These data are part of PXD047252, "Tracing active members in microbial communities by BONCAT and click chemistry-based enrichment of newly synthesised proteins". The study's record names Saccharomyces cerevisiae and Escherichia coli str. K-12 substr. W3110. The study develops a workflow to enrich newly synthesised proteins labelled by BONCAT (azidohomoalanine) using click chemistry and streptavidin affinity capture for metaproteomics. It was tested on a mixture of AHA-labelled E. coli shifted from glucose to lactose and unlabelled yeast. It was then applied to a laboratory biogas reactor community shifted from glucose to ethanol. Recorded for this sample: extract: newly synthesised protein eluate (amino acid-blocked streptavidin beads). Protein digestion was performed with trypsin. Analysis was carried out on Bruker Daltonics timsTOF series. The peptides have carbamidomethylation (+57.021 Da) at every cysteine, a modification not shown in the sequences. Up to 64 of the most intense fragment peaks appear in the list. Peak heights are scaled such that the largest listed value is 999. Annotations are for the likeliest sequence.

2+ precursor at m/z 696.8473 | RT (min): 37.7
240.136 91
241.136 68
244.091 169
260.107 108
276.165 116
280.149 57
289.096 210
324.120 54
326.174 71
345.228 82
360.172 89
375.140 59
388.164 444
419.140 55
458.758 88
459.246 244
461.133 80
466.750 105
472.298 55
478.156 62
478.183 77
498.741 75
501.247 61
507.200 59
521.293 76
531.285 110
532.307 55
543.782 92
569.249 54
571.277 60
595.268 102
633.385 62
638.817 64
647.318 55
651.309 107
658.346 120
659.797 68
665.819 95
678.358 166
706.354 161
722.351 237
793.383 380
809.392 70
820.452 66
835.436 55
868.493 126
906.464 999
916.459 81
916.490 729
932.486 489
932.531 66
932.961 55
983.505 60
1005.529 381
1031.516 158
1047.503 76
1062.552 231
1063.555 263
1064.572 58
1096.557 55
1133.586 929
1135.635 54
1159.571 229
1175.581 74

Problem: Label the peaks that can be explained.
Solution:
y3 +AVR	345.228
y5 +AD	531.285
y6 +F	678.358
y7 +D	793.383
y8 +I	906.464
y9 +V	1005.529
y10 +G	1062.552
y11 +A	1133.586
y12++ +C	647.318
b2 +VC	260.107
b4 +AG	388.164
a4	360.172
CAG internal	289.096
y10 isotope	1063.555

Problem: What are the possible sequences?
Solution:
  VCAGVIDFADAVR: 99%

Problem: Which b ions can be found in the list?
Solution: b2 and b4.

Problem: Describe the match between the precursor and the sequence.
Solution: The theoretical value, m/z 696.8506, yields a relative error of -4.8 ppm.

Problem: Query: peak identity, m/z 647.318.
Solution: Assignment for m/z 647.318: y12++, i.e. the last 12 residues (CAGVIDFADAVR), charge 2+.

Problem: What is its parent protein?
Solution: Malonyl CoA-acyl carrier protein transacylase (fabD, Q8X8I7, Escherichia coli), residues 100 to 112.